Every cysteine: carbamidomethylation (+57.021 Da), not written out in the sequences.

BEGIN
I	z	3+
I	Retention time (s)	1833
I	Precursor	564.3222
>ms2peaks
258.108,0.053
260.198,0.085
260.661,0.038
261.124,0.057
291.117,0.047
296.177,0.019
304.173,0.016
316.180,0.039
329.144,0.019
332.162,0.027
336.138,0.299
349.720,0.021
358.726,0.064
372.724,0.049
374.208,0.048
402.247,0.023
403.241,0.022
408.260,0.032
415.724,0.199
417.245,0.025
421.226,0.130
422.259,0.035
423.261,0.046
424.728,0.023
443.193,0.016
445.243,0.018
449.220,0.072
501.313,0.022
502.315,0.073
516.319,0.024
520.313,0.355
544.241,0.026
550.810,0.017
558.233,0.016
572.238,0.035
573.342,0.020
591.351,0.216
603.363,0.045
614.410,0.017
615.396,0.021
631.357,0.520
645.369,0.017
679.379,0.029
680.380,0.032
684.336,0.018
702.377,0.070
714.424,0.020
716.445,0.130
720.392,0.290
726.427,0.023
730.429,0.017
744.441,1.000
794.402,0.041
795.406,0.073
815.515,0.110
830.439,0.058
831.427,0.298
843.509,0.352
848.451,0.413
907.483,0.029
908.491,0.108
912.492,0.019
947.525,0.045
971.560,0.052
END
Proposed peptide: FRVVELVQEAPYLK - 99%
Error: -0.4 ppm
Intensity explained: 79%
Cleavages seen: 11 of 13
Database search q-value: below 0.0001
Observed mass: 1689.945 Da
Annotation: 258.11 = internal QE, 260.20 = y2, 260.66 = y4++, 261.12 = internal PY, 296.18 = y5++, 304.17 = b2, 316.18 = b5++, 329.14 = internal QEA, 332.16 = internal APY, 372.72 = b6++, 374.21 = internal PYL, 403.24 = b3, 415.72 = y7-H2O++, 422.26 = b7++, 423.26 = y3, 424.73 = y7++, 445.24 = internal APYL, 502.32 = b4, 520.31 = y4, 550.81 = b9++, 591.35 = y5, 603.36 = a5, 631.36 = b5, 702.38 = y6-H2O, 716.45 = a6, 720.39 = y6, 726.43 = b6-H2O, 744.44 = b6, 815.52 = a7, 830.44 = y7-H2O, 831.43 = y7-NH3, 843.51 = b7, 848.45 = y7, 947.53 = y8, 971.56 = b8

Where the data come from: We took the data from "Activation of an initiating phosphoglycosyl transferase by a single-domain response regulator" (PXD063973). Organism of origin: Myxococcus xanthus DK 1622. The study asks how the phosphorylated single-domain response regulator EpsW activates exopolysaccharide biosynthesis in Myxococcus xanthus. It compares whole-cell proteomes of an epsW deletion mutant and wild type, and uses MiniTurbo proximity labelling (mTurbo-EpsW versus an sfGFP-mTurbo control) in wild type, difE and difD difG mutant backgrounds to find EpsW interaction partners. Conditions of this sample: strain: DK1622 background; material: cells. Protease used: trypsin. Data were collected with HCD fragmentation on Orbitrap Exploris 480.